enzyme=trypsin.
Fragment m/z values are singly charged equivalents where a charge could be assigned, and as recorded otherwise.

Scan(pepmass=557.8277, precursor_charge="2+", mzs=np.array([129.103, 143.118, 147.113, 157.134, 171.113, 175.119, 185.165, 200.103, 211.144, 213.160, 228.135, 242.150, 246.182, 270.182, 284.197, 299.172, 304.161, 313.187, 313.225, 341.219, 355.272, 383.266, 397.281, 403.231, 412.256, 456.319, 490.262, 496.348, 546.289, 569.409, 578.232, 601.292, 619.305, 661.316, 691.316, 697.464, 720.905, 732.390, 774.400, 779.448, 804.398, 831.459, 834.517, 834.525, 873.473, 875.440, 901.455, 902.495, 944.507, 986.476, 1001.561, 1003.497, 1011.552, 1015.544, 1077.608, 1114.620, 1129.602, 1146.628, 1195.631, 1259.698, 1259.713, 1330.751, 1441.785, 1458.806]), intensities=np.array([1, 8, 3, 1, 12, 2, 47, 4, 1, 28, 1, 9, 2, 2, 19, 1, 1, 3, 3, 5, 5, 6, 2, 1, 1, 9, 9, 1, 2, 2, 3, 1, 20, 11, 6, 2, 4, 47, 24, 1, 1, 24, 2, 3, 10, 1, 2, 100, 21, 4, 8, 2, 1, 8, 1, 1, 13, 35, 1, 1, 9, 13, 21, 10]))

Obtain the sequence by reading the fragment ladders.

Precursor (2+) at m/z 557.8277: neutral mass 1113.641 Da.

Take water plus a proton (19.018) as the start and read the y series from the C-terminus:
y1 175.119: +156.101 = R
y2 304.161: +129.042 = E
y3 403.231: +99.070 = V
y4 490.262: +87.031 = S
y5 619.305: +129.043 = E
y6 732.390: +113.085 = L/I
y7 831.459: +99.069 = V
y8 902.495: +71.036 = A
y9 1001.561: +99.066 = V
What remains between the final y ion and the whole peptide (MH+)? 113.09 = L/I

For the b series, read from the N-terminus and start from a proton (1.007):
b2 213.160: +212.153 = a gap that may be L/I + V (this step gives no order)
b3 284.197: +71.037 = A
b4 383.266: +99.069 = V
b5 496.348: +113.082 = L/I

Match = LVAVLESVER, mass (calc.) = 1113.639 Da. The ladders do not distinguish L from I.

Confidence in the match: almost certain, 99%
What each peak is: 175.12 [y1], 304.16 [y2], 403.23 [y3], 490.26 [y4], 619.31 [y5], 732.39 [y6], 831.46 [y7], 902.50 [y8], 1001.56 [y9], 213.16 [b2], 284.20 [b3], 383.27 [b4], 496.35 [b5], 601.29 [y5-H2O], 185.17 [a2], 355.27 [a4], 143.12 [internal-VA-CO], 171.11 [internal-VA], 270.18 [internal-VAV]